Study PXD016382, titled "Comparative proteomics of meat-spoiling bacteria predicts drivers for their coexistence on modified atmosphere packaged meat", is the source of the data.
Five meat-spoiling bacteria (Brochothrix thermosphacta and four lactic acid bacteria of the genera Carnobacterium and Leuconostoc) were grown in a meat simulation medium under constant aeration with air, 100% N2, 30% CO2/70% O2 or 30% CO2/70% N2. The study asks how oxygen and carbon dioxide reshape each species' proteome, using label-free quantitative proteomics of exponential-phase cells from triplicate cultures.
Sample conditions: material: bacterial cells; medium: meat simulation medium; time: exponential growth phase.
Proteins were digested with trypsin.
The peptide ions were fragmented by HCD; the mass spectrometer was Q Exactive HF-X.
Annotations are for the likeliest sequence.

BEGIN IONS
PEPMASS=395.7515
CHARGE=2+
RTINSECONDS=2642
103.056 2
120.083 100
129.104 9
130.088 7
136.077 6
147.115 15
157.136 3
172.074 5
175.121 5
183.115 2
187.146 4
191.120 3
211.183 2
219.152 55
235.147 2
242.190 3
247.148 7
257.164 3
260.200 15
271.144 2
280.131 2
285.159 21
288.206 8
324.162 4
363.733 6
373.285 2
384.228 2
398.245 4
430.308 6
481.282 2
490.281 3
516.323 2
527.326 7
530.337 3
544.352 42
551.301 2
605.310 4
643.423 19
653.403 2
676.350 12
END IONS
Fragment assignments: 120.083 -> imm F | 129.104 -> y_1-H2O | 130.088 -> y_1-NH3 | 147.115 -> y_1 | 172.074 -> NG internal | 219.152 -> a_2 | 242.190 -> y_2-H2O | 247.148 -> b_2 | 260.200 -> y_2 | 271.144 -> VNG internal | 285.159 -> NGL internal | 373.285 -> y_3 | 384.228 -> VNGL internal | 398.245 -> NGLL internal | 430.308 -> y_4 | 527.326 -> y_5-NH3 | 544.352 -> y_5 | 643.423 -> y_6
Suggested sequence: FVNGLLK
Posterior probability: 0.98
Modifications: none
Formula: C38H63N9O9
Theoretical neutral mass: 789.4749 Da
Intensity explained: 80%
Bonds covered: 6 of 6
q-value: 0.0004
Residues the ladder does not order: none